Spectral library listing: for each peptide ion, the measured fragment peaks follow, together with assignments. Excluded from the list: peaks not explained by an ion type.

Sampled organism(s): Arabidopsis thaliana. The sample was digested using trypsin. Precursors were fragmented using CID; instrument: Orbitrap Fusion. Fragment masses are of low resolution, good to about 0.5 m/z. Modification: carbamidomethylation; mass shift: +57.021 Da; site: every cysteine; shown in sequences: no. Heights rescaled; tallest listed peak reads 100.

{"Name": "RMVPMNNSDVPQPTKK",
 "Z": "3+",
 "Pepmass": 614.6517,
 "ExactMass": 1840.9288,
 "data": [[258.1,13,"y2-NH3"],[349.8,17,"y6++"],[387.1,44,"b3"],[399.2,14,"y7++"],[465.9,18,"b8++"],[473.2,40,"y4"],[500.0,72,"y9++"],[523.2,13,"b9++"],[557.2,29,"y10++"],[572.7,23,"b10++"],[587.3,25,"a5"],[597.2,98,"b5-H2O"],[605.3,80,"y11-H2O++"],[698.5,100,"y6"],[912.6,18,"y8"],[1045.3,16,"b9"]]}
Estimated confidence: high, 99%